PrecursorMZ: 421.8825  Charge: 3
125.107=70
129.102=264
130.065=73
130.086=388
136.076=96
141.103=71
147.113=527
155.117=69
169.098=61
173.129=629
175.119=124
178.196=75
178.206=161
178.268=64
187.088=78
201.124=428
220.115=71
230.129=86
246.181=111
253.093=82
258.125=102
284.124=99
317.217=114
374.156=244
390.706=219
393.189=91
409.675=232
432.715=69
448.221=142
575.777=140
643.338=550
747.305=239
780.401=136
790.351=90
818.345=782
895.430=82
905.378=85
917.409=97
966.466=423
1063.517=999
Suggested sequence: LSPADHGGPDAVK
Certainty: near certain, 99%
Modified residues: none
Formula: C54H86N16O19
Calculated mass: 1262.6255 Da
Mass error: +0.1 ppm
Share of listed intensity explained: 65%
Bond coverage: 9 of 12
Protein's organism: Trichoplusia ni
Order taken from the database: G7-D10
Assignments:
m/z 129.102: y1-H2O
m/z 130.086: y1-NH3
m/z 141.103: internal-PA-CO
m/z 147.113: y1
m/z 169.098: internal-PA
m/z 173.129: a2
m/z 201.124: b2
m/z 246.181: y2
m/z 253.093: internal-DH
m/z 284.124: internal-PAD
m/z 317.217: y3
m/z 390.706: y8²⁺
m/z 448.221: y9²⁺
m/z 575.777: y12²⁺
m/z 643.338: y7
m/z 780.401: y8
m/z 895.430: y9
m/z 966.466: y10
m/z 1063.517: y11

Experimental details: Species listed for the study: Spodoptera frugiperda and Trichoplusia ni. Conditions of this sample: strain: High Five; material: cells; extract: tryptic peptides, high pH reversed-phase prefractionated; method: MaxQuant Andromeda peak list, HCD FTMS. Proteolysis: trypsin. Fragment peaks have been charge-reduced to 1+ wherever their charge could be determined.